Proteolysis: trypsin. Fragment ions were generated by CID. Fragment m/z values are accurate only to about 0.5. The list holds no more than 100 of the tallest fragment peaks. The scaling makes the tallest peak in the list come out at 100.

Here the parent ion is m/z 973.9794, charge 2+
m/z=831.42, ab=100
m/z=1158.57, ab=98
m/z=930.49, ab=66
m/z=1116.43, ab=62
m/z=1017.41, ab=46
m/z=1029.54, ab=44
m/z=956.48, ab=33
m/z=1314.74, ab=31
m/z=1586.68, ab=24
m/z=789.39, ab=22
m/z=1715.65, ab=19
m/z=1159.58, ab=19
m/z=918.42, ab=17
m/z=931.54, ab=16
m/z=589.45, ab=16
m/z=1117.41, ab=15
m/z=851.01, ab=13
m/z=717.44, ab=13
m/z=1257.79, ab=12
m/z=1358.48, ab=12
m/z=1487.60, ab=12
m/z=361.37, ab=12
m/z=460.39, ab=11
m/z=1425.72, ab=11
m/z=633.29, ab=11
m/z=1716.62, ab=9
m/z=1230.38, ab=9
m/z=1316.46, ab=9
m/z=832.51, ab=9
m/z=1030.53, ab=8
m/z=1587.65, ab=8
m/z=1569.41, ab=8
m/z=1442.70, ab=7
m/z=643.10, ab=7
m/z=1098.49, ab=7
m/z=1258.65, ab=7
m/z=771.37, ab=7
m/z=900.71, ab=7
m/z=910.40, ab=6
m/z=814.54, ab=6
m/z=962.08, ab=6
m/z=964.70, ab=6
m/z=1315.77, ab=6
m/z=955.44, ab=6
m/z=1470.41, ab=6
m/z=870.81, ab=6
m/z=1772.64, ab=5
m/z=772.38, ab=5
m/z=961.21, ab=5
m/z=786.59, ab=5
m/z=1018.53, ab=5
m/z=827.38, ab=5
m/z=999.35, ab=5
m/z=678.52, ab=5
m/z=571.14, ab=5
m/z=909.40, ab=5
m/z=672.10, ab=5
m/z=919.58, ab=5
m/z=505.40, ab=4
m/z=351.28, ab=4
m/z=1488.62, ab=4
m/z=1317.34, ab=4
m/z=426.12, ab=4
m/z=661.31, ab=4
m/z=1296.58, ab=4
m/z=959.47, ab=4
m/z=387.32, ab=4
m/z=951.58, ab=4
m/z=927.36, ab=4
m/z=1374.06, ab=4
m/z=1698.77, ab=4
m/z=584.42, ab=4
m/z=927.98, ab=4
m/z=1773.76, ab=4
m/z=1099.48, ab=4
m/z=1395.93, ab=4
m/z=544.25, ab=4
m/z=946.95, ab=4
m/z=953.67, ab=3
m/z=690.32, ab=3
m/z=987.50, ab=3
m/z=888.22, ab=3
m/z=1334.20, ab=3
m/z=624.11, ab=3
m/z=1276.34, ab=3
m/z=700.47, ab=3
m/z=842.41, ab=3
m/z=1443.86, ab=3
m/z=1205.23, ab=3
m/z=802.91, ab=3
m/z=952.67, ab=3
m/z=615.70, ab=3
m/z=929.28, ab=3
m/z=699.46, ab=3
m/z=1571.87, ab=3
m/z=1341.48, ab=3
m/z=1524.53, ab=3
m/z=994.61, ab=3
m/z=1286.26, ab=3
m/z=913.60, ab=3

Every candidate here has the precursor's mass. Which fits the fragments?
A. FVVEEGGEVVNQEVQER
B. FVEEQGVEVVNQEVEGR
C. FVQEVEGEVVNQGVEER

Answer: B
b and y ions with a match: 8 for A, 28 for B and 17 for C.

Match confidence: 0.99
Matched peaks: [(361.37, "y(3)"), (460.39, "y(4)"), (505.40, "b(4)"), (589.45, "y(5)"), (633.29, "b(5)"), (690.32, "b(6)"), (717.44, "y(6)"), (771.37, "b(7)-H2O"), (789.39, "b(7)"), (831.42, "y(7)"), (832.51, "y(7) isotope"), (851.01, "y(15)++"), (918.42, "b(8)"), (919.58, "b(8) isotope"), (930.49, "y(8)"), (931.54, "y(8) isotope"), (999.35, "b(9)-H2O"), (1017.41, "b(9)"), (1018.53, "b(9) isotope"), (1029.54, "y(9)"), (1030.53, "y(9) isotope"), (1098.49, "b(10)-H2O"), (1116.43, "b(10)"), (1117.41, "b(10) isotope"), (1158.57, "y(10)"), (1159.58, "y(10) isotope"), (1230.38, "b(11)"), (1257.79, "y(11)"), (1258.65, "y(11) isotope"), (1296.58, "y(12)-H2O"), (1314.74, "y(12)"), (1315.77, "y(12) isotope"), (1358.48, "b(12)"), (1425.72, "y(13)-NH3"), (1442.70, "y(13)"), (1443.86, "y(13) isotope"), (1487.60, "b(13)"), (1488.62, "b(13) isotope"), (1571.87, "y(14)"), (1586.68, "b(14)"), (1587.65, "b(14) isotope"), (1698.77, "b(15)-NH3"), (1715.65, "b(15)"), (1716.62, "b(15) isotope")]